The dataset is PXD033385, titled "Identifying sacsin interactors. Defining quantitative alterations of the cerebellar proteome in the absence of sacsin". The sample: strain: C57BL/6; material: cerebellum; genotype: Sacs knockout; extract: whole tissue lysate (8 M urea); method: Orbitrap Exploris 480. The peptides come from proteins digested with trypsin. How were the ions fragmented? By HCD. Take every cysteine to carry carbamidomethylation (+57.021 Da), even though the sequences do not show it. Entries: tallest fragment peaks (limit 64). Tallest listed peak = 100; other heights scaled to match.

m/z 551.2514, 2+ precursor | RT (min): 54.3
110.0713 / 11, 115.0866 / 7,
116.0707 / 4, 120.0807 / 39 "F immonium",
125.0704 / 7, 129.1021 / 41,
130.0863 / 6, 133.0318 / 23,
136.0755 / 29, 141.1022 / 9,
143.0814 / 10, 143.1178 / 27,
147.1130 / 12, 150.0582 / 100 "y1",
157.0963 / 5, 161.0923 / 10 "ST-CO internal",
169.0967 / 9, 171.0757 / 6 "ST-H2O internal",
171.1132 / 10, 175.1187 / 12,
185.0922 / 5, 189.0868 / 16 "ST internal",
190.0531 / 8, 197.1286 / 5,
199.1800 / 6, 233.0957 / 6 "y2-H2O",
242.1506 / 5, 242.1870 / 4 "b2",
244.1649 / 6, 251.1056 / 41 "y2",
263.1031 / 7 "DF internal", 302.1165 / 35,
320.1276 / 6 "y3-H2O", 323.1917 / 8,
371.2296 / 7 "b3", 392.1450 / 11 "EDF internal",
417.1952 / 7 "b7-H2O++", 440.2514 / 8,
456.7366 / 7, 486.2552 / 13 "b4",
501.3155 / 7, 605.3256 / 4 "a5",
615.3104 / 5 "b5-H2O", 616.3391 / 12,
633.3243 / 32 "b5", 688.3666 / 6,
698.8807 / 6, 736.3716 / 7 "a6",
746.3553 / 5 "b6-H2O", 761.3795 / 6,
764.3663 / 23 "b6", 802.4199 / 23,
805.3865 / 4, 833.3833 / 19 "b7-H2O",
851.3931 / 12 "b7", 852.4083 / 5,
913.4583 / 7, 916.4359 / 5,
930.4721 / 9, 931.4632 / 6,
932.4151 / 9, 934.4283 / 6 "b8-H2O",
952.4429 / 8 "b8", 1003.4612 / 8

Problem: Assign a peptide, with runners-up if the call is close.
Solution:
1. KLEDFMSTM (prob. 99%)

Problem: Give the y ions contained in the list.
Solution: y1 and y2.

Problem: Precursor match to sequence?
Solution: Calculation gives m/z 551.2514, hence an error of 0.0 ppm.

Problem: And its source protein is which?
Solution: Spectrin beta chain, non-erythrocytic 2 (SPTBN2, O15020, Homo sapiens), residues 1213 to 1221; number of other genes with the same peptide: 1.